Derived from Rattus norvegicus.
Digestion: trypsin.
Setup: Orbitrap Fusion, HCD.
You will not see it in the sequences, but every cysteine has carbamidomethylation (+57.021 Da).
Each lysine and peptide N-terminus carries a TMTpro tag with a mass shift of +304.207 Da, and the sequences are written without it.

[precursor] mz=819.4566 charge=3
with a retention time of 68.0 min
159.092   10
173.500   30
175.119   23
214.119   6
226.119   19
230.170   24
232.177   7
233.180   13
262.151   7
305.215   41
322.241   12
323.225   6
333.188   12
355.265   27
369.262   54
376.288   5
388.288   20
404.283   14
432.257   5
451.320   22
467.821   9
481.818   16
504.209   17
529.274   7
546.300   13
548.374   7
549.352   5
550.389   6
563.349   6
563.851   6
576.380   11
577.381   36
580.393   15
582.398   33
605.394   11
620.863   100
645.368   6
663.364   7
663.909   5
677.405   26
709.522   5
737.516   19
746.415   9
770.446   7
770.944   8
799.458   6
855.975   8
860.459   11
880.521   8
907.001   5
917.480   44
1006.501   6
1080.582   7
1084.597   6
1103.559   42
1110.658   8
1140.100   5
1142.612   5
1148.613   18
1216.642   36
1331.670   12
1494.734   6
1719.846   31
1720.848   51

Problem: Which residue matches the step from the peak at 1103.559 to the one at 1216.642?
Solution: The spacing comes out at 113.083. That corresponds to leucine or isoleucine (L/I), residue mass 113.084.

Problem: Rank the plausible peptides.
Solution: {"KPQYDIWGNTVNVASR": 0.99}

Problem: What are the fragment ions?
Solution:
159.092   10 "immonium W"
173.500   30 "?"
175.119   23 "y1"
214.119   6 "int. VN"
226.119   19 "int. PQ"
230.170   24 "?"
232.177   7 "?"
233.180   13 "?"
262.151   7 "y2"
305.215   41 "whole tag"
322.241   12 "?"
323.225   6 "?"
333.188   12 "y3"
355.265   27 "?"
369.262   54 "b1++"
376.288   5 "?"
388.288   20 "?"
404.283   14 "?"
432.257   5 "y4"
451.320   22 "?"
467.821   9 "?"
481.818   16 "b3++"
504.209   17 "int. PQYD"
529.274   7 "y5-NH3"
546.300   13 "y5"
548.374   7 "?"
549.352   5 "?"
550.389   6 "?"
563.349   6 "b4++"
563.851   6 "b4++ isotope"
576.380   11 "?"
577.381   36 "?"
580.393   15 "?"
582.398   33 "?"
605.394   11 "?"
620.863   100 "b5++"
645.368   6 "y6"
663.364   7 "?"
663.909   5 "?"
677.405   26 "b6++"
709.522   5 "a1"
737.516   19 "b1"
746.415   9 "y7"
770.446   7 "b7++"
770.944   8 "b7++ isotope"
799.458   6 "?"
855.975   8 "b9++"
860.459   11 "y8"
880.521   8 "?"
907.001   5 "?"
917.480   44 "y9"
1006.501   6 "?"
1080.582   7 "?"
1084.597   6 "?"
1103.559   42 "y10"
1110.658   8 "?"
1140.100   5 "?"
1142.612   5 "?"
1148.613   18 "?"
1216.642   36 "y11"
1331.670   12 "y12"
1494.734   6 "y13"
1719.846   31 "y15"
1720.848   51 "y15 isotope"